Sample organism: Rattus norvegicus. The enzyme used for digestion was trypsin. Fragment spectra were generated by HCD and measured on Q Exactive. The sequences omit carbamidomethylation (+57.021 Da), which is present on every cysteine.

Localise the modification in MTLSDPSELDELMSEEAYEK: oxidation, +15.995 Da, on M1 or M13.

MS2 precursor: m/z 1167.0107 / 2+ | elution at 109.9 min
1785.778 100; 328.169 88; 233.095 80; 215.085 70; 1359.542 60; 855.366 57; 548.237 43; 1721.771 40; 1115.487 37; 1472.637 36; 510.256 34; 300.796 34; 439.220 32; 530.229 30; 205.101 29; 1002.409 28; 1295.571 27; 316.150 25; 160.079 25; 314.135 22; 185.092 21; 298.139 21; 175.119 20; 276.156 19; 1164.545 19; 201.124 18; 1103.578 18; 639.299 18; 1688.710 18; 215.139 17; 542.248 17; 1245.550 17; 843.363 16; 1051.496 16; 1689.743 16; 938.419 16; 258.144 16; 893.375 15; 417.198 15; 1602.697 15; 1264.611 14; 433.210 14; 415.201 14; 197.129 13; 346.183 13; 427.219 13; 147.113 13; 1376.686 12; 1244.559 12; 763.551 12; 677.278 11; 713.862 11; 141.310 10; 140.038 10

The modification is located at M13, i.e. MTLSDPSELDELM[Oxidation]SEEAYEK. The signal assigned to b2 at 233.095, y11 at 1359.542 and y15 at 1785.778 is compatible with M13 and not with M1.

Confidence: near certain, 99%
Peak annotations:
ion	m/z
y1	147.11
internal PS	185.09
internal TL-H2O	197.13
internal LS	201.12
a2	205.10
b2-H2O	215.09
internal TL	215.14
b2	233.10
y2-H2O	258.14
y2	276.16
internal LSD-H2O	298.14
internal PSE	314.14
internal LSD	316.15
b3-H2O	328.17
b3	346.18
b4-H2O	415.20
internal TLSD	417.20
internal PSEL	427.22
b4	433.21
y3	439.22
y4	510.26
b5-H2O	530.23
internal PSELD	542.25
b5	548.24
y5	639.30
b8-H2O	843.36
y7	855.37
y15++	893.38
y8	1002.41
y9-CH4SO	1051.50
y9	1115.49
y10	1244.56
y11-CH4SO	1295.57
y11	1359.54
y12	1472.64
y14	1688.71
y15-CH4SO	1721.77
y15	1785.78